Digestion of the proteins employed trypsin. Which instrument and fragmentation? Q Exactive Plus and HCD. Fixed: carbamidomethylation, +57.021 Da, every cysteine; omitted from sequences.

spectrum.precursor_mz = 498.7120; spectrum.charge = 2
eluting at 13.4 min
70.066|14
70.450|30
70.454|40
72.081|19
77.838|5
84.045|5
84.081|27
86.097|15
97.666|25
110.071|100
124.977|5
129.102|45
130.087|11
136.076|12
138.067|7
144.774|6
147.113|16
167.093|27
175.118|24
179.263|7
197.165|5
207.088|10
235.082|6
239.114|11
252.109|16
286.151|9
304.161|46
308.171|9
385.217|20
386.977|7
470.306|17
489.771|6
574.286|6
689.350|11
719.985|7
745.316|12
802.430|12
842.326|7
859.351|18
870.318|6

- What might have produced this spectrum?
  1) HNYYDER: very likely

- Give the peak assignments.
  imm. H at 110.071; y2 at 304.161; y1 at 175.118; y6 at 859.351; b2 at 252.109; imm. Y at 136.076; y5 at 745.316; y2-H2O at 286.151; y6-NH3 at 842.326; b2-NH3 at 235.082; imm. E-H2O at 84.045

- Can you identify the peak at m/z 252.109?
  m/z 252.109 represents b2, namely the first 2 residues (HN), charge 1+.

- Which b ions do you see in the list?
  b2.